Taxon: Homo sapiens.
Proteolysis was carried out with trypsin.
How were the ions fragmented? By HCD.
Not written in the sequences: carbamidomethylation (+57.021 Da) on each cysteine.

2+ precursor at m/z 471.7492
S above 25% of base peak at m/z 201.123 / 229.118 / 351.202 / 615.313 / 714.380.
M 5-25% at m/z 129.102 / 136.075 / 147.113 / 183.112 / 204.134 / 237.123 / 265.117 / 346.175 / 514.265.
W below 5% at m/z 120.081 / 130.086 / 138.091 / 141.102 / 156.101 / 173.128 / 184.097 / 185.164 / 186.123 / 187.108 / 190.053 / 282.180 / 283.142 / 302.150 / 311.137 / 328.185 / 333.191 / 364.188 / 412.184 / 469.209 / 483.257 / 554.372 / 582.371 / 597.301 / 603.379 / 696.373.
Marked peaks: a2 201.12, y5 615.31, b2 229.12, y6 714.38, y3 351.20, y2 204.13, y4 514.27, y1-H2O 129.10, internal VTY-H2O 346.18, internal TY 265.12, y1 147.11, immonium Y 136.08, internal TY-CO 237.12, immonium F 120.08, y2-H2O 186.12, y6-H2O 696.37, internal VTY 364.19, y1-NH3 130.09, internal YF-CO 283.14, y2-NH3 187.11, internal TYF 412.18, b3 328.19, internal TYFG 469.21, y5-H2O 597.30, y3-H2O 333.19, internal YF 311.14
Peptide candidates:
- DLVTYFGK: 0.99
Modified residues: none
Calculated monoisotopic mass: 941.4858 Da
Error: -2.1 ppm
Source protein: 2',3'-cyclic-nucleotide 3'-phosphodiesterase (CNP, P09543)
Taxon: Homo sapiens
Peptide ends: one end was not made by the enzyme
Order not fixed by the main ion series: D1-L2